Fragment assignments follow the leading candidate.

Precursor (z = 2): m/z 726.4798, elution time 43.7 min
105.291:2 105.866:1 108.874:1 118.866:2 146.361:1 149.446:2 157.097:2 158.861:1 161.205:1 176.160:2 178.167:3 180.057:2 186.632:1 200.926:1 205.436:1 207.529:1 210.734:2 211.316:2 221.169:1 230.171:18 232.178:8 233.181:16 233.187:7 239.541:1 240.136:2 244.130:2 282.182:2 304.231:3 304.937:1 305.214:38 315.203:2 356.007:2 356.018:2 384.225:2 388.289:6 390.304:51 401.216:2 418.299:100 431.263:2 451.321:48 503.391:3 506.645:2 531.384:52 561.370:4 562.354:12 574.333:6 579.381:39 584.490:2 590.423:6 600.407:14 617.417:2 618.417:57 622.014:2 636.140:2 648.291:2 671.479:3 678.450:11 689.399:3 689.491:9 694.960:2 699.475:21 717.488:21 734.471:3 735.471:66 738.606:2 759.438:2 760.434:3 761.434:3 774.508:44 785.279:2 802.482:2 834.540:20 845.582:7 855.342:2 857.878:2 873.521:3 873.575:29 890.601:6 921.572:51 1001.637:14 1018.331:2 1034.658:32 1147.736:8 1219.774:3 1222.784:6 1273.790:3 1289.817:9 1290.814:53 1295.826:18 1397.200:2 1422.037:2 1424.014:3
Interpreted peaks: 451.321 is y1 +K(+304.21); 579.381 is y2 +Q; 678.450 is y3 +V; 735.471 is y4 +G; 834.540 is y5 +V; 921.572 is y6 +S; 1034.658 is y7 +I; 418.299 is b1 +(+304.21)-I; 531.384 is b2 +I; 618.417 is b3 +S; 717.488 is b4 +V; 774.508 is b5 +G; 873.575 is b6 +V; 1001.637 is b7 +Q; 561.370 is y2-H2O; 562.354 is y2-NH3; 600.407 is b3-H2O; 699.475 is b4-H2O; 390.304 is a1; 503.391 is a2; 590.423 is a3; 689.491 is a4; 845.582 is a6; 157.097 is VG internal; 244.130 is SVG internal; 384.225 is VGVQ internal; 305.214 is intact tag
Possible peptides:
- (+304.21)-IISVGVQK(+304.21), 0.99
Precursor mass error: +5.6 ppm
Backbone bonds with an ion: 7 of 7
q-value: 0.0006
Precursor neutral mass: 1450.945 Da
Order taken from the database: none

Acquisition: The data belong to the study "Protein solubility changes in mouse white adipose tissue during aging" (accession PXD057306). The biological material was derived from Mus musculus. Proteins were subjected to digestion with trypsin. Fragment spectra were generated by HCD and measured on Q Exactive HF.